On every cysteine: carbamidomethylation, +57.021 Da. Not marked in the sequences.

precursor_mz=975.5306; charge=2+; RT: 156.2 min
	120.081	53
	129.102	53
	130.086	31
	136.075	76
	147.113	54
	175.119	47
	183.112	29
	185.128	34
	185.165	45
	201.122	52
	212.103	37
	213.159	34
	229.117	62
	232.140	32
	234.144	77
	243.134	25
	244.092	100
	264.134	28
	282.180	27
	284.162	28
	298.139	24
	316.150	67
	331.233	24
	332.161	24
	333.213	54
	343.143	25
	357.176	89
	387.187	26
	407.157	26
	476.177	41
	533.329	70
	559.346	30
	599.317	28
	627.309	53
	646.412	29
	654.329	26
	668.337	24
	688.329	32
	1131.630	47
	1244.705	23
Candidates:
* IDQYSVLGSNNLLSIVSK - 99%
Modified residues: none
Calculated mass: 1949.0470 Da
Intensity explained: 55%
Cleavages seen: 8 of 17
Source protein: Phage replication protein (EP0005, B4EV48)
Residues: 169-186
Residues whose order the peaks leave open: I1-D2, Y4-L7, G8-L12, S14-I15
Annotated peaks: y1 = 147.113 | y2 = 234.144 | y3 = 333.213 | y5 = 533.329 | y6 = 646.412 | y11 = 1131.630 | b2 = 229.117 | b3 = 357.176 | y1-H2O = 129.102 | y1-NH3 = 130.086 | b6-H2O = 688.329 | a2 = 201.122 | internal-VL-CO = 185.165 | internal-VL = 213.159 | internal-DQ = 244.092 | internal-DQY = 407.157 | immonium Y = 136.075

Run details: The study's record names Candida albicans and Proteus mirabilis HI4320. Recorded for this sample: strain: HI4320; medium: KBM cell culture medium; treatment: none (unconditioned medium); time: 5 h. The enzyme used for digestion was trypsin. Source instrument: Q Exactive HF.